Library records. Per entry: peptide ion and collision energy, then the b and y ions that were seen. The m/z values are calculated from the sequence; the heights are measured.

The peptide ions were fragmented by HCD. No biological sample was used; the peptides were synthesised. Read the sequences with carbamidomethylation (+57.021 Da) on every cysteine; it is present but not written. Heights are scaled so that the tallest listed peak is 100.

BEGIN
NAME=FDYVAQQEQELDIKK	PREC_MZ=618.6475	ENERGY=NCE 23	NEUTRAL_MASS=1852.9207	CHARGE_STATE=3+
Peak m/z, Relative intensity (%), annotation
796.420, 100, y13^2
665.354, 74, y11^2
714.888, 42, y12^2
263.103, 40, b2
853.933, 40, y14^2
426.166, 18, b3
629.836, 10, y10^2
525.234, 6, b4
1002.547, 5, y8
388.292, 4, y3
565.806, 4, y9^2
745.445, 4, y6
873.504, 4, y7
1130.605, 4, y9
275.208, 3, y2
503.319, 3, y4
616.403, 3, y5
147.113, 2, y1
596.271, 2, b5
724.330, 2, b6
1329.701, 2, y11
852.389, 1, b7
END

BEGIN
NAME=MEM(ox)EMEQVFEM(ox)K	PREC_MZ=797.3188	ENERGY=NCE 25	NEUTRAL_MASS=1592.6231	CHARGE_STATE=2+
Peak m/z, Relative intensity (%), annotation
570.259, 100, y4
667.277, 75, y10^2
926.429, 72, y7
1057.469, 57, y8
1186.512, 55, y9
537.168, 53, b4
261.090, 47, b2
408.126, 37, b3
294.148, 36, y2
423.191, 23, y3
1333.547, 21, y10
1024.378, 20, b8
669.328, 17, y5
731.799, 15, y11^2
147.113, 9, y1
END

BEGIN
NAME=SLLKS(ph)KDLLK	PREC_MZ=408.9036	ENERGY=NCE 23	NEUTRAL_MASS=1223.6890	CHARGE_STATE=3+
Peak m/z, Relative intensity (%), annotation
512.794, 100, y8^2
201.123, 62, b2
147.113, 21, y1
488.308, 13, y4
569.336, 12, y9^2
373.281, 11, y3
260.197, 8, y2
456.252, 8, y7^2
314.207, 7, b3
616.403, 5, y5
244.658, 4, y4^2
539.799, 4, b9^2
187.144, 2, y3^2
426.715, 2, b7^2
442.302, 2, b4
483.257, 2, b8^2
783.401, 2, y6
308.705, 1, y5^2
END

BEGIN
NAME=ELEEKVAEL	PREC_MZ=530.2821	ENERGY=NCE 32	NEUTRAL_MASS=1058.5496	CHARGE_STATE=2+
Peak m/z, Relative intensity (%), annotation
132.102, 100, y1
243.134, 90, b2
817.430, 40, y7
799.420, 39, b7
688.388, 25, y6
559.345, 23, y5
928.462, 21, b8
728.383, 7, b6
261.145, 6, y2
372.177, 4, b3
END

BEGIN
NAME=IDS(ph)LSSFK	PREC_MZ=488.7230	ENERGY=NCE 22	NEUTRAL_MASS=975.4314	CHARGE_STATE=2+
Peak m/z, Relative intensity (%), annotation
863.355, 100, y7
748.328, 51, y6
229.118, 41, b2
468.245, 26, y4
581.329, 13, y5
381.213, 12, y3
147.113, 11, y1
396.117, 8, b3
294.181, 5, y2
432.181, 3, y7^2
596.233, 1, b5
830.333, 1, b7
END

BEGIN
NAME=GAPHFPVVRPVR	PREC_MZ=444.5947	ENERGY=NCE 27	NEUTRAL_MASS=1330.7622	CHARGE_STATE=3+
Peak m/z, Relative intensity (%), annotation
485.303, 100, y8^2
553.833, 66, y9^2
602.359, 59, y10^2
411.769, 29, y7^2
129.066, 7, b2
175.119, 5, y1
822.531, 5, y7
363.178, 2, b4
579.333, 2, b11^2
END

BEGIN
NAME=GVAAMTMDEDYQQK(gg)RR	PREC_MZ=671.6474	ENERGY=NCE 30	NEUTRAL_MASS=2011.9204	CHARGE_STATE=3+
Peak m/z, Relative intensity (%), annotation
792.365, 100, y11^2
857.885, 89, y12^2
928.923, 88, y14^2
893.404, 59, y13^2
741.841, 35, y10^2
228.134, 30, b3
157.097, 24, b2
496.773, 23, y6^2
618.808, 20, y8^2
676.321, 16, y9^2
299.171, 10, b4
919.912, 6, b15^2
175.119, 5, y1
554.286, 5, y7^2
430.212, 3, b5
531.260, 1, b6
992.538, 1, y6
END

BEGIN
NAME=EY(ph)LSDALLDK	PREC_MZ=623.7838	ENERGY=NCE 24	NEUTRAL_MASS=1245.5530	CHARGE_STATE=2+
Peak m/z, Relative intensity (%), annotation
375.224, 100, y3
761.404, 94, y7
262.140, 78, y2
874.488, 55, y8
488.308, 54, y4
674.372, 45, y6
559.345, 41, y5
373.080, 28, b2
147.113, 16, y1
486.164, 9, b3
872.344, 5, b7
1117.518, 5, y9
759.260, 4, b6
688.223, 3, b5
985.428, 3, b8
573.196, 2, b4
1100.455, 2, b9
END

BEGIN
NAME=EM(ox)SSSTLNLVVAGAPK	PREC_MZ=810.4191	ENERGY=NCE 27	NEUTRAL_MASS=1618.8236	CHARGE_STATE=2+
Peak m/z, Relative intensity (%), annotation
868.525, 100, y9
443.261, 78, y5
1343.753, 78, y14
244.166, 73, y2
542.330, 66, y6
1169.689, 66, y12
1082.657, 64, y11
641.398, 63, y7
981.609, 63, y10
372.224, 47, y4
277.085, 46, b2
754.482, 38, y8
1256.721, 38, y13
364.117, 14, b3
315.203, 13, y3
451.149, 8, b4
979.440, 6, b9
1078.509, 6, b10
745.898, 5, y15^2
147.113, 4, y1
538.181, 4, b5
639.229, 4, b6
866.356, 4, b8
1376.673, 4, b14
672.380, 3, y14^2
752.313, 2, b7
1177.577, 2, b11
1248.614, 2, b12
1305.635, 2, b13
END

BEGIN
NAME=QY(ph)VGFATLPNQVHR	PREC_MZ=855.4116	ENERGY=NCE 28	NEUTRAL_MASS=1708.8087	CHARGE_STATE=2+
Peak m/z, Relative intensity (%), annotation
750.401, 100, y6
964.532, 32, y8
1035.569, 31, y9
1239.659, 31, y11
372.096, 21, b2
863.485, 19, y7
1338.728, 19, y12
175.119, 15, y1
471.164, 10, b3
312.178, 9, y2
746.291, 9, b6
1182.638, 4, y10
528.185, 3, b4
669.867, 3, y12^2
END